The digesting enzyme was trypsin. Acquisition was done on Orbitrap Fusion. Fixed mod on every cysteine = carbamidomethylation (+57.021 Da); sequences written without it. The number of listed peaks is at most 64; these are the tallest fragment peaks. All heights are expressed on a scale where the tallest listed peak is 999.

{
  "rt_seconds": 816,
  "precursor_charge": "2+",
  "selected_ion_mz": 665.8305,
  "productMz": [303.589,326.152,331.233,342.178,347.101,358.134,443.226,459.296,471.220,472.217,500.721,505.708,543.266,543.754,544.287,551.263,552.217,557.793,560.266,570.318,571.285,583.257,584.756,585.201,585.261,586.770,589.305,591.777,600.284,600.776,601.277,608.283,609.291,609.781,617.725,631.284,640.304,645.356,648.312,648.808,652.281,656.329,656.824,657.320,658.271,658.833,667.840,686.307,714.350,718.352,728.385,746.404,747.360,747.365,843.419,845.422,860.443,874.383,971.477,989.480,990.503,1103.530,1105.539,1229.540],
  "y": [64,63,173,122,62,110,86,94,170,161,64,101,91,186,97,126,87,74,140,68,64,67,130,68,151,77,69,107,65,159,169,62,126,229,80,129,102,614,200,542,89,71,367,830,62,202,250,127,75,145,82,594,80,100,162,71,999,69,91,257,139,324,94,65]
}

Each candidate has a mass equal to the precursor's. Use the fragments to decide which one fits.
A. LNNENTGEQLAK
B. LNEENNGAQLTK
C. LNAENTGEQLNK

Best fit: A
b and y ions matched in the spectrum: 12 for A, 2 for B and 2 for C.

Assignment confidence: very strong, 99%
Peak identities: 331.23 = y3 | 342.18 = b3 | 358.13 = NNE internal | 443.23 = a4 | 459.30 = y4 | 471.22 = b4 | 543.27 = y10-H2O²⁺ | 543.75 = y10-NH3²⁺ | 570.32 = y5-H2O | 585.26 = b5 | 600.28 = y11-H2O²⁺ | 600.78 = y11-NH3²⁺ | 601.28 = y11-NH3²⁺ isotope | 609.29 = y11²⁺ | 645.36 = y6 | 656.82 = p-H2O²⁺ | 657.32 = p-NH3²⁺ | 686.31 = b6 | 728.39 = y7-H2O | 746.40 = y7 | 843.42 = y8-NH3 | 860.44 = y8 | 971.48 = y9-H2O | 989.48 = y9 | 1103.53 = y10